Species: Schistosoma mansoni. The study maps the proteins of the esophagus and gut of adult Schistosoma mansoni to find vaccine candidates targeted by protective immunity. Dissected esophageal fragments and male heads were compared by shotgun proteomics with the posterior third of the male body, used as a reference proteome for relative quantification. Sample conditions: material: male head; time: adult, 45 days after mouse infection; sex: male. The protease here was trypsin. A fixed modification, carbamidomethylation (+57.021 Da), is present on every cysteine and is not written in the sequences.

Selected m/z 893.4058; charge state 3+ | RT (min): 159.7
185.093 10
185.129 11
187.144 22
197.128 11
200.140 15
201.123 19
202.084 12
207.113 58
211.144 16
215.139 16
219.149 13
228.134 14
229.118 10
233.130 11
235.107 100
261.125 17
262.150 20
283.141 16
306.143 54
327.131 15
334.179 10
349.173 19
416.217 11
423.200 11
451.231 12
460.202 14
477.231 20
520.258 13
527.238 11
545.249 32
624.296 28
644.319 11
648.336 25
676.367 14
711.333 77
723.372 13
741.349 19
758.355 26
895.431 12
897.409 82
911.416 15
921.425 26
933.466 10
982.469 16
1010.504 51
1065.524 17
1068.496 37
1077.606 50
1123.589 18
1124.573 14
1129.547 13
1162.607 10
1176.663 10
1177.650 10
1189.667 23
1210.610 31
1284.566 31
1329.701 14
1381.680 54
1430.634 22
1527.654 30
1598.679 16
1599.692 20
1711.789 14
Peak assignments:
545.249,y4
644.319,y5
758.355,y6
921.425,y7
1068.496,y8
1284.566,y10
1527.654,y12
1598.679,y13
1711.789,y14
235.107,b2
334.179,b3
520.258,b4
527.238,y4-H2O
897.409,y15-NH3(2+)
207.113,a2
202.084,GGS internal
1599.692,y13 isotope
Candidate peptides:
* YAVWFGGSVLANESEFYNVCHTK [fairly confident, 90%]
Mods: only the fixed ones
Elemental formula: C123H172N30O36S
Theoretical neutral mass: 2677.2271 Da
Intensity explained: 36%
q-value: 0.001
From protein: Prolyl oligopeptidase (S09 family) (A0A3Q0KVF2)
Measured neutral mass: 2677.196 Da
Order not shown by the fragments: Y1-A2, F5-V9, N12-E13, S14-E15, C20-K23